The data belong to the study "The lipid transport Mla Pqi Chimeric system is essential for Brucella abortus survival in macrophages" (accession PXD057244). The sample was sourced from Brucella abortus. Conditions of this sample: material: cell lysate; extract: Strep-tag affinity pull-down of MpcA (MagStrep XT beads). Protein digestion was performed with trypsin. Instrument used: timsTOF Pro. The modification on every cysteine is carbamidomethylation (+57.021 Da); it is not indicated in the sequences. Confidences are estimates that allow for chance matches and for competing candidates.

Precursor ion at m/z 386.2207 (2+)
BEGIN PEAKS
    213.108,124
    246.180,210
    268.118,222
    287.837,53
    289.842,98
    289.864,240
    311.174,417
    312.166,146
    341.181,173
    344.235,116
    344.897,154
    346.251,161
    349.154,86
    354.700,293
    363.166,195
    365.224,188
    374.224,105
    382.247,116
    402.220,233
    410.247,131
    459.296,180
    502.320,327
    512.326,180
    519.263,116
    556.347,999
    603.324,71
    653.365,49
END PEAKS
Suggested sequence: TNPNVVK (95%)
Modified residues: none | Molecular formula: C33H58N10O11 | Theoretical neutral mass: 770.4287 Da | Precursor error: -2.3 ppm | Cleavages seen: 3 of 6 | Organism: Brucella abortus | Order taken from the database: T1-N2, N4-V5, V6-K7
Marked peaks: 246.180 y2 | 311.174 int. PNV | 459.296 y4 | 556.347 y5 | 653.365 y6-NH3